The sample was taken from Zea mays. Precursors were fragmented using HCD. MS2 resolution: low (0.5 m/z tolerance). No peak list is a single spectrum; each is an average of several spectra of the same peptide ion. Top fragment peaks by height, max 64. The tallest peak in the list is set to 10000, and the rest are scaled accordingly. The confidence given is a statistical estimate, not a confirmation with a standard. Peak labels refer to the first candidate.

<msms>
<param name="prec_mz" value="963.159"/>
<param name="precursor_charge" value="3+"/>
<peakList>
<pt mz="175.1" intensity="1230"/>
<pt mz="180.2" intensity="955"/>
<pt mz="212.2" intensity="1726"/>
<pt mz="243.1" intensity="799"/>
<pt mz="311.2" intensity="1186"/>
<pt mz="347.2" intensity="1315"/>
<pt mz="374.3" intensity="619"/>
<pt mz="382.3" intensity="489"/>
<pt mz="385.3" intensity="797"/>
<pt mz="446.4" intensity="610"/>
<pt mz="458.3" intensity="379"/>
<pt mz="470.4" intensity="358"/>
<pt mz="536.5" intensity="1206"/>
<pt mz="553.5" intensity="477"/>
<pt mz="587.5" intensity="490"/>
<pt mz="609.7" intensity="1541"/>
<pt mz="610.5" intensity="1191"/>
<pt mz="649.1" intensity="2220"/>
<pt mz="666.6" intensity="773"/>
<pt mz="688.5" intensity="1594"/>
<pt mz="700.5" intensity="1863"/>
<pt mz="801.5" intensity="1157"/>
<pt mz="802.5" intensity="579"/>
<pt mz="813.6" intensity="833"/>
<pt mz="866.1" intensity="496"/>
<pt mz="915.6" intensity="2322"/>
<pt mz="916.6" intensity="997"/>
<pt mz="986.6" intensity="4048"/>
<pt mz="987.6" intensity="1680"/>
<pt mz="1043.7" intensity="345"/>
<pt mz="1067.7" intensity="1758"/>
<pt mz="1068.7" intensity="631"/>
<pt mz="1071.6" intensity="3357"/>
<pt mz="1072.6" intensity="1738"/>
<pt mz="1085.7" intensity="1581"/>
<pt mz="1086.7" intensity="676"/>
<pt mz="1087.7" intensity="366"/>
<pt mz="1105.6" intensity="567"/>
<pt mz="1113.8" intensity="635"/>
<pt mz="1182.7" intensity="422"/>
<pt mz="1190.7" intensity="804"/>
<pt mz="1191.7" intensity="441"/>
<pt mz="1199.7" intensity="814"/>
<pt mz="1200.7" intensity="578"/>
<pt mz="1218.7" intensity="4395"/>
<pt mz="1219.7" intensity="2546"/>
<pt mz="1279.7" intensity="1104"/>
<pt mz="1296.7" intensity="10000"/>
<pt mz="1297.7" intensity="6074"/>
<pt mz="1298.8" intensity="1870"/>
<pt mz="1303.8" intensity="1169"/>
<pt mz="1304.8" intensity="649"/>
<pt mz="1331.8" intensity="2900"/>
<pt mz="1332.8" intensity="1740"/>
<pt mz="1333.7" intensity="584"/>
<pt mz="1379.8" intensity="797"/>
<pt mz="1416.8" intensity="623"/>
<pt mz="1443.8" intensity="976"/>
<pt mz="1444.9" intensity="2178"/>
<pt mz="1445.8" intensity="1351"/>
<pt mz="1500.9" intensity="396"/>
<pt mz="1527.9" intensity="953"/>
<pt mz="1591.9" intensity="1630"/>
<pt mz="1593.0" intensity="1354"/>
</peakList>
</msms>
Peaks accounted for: 175.1 y1 +R, 347.2 y3 +GD, 446.4 y4 +V, 688.5 y6 +QN, 801.5 y7 +L, 915.6 y8 +N, 458.3 y8++, 986.6 y9 +A, 1085.7 y10 +V, 1199.7 y11 +N, 1296.7 y12 +P, 649.1 y12++, 1443.8 y13 +M(+15.99), 385.3 b3 +IDR, 700.5 b6 +LSD, 813.6 b7 +I, 1071.6 b9 +EE, 536.5 b9++, 1218.7 b10 +F, 609.7 b10++, 1331.8 b11 +I, 666.6 b11++, 1444.9 b12 +L, 1591.9 b13 +M(+15.99), 1067.7 y10-H2O, 1182.7 y11-NH3, 1279.7 y12-NH3, 212.2 b2-NH3, 470.4 a4, 1043.7 a9, 1190.7 a10, 1303.8 a11, 802.5 y7 M+1, 916.6 y8 M+1, 987.6 y9 M+1, 1072.6 b9 M+1, 1086.7 y10 M+1, 1219.7 b10 M+1, 1297.7 y12 M+1, 1332.8 b11 M+1, 1445.8 b12 M+1, 1593.0 b13 M+1
Best match: IDRLSDIEEFILM(+15.99)PNVANLQNVGDR
Conf.: 99%
Elemental formula: C124H203N35O42S; Calculated monoisotopic mass: 2886.4546 Da; Explained intensity: 83%; Stretches of unproven order: I1-R3, L4-D6, Q20-N21, G23-D24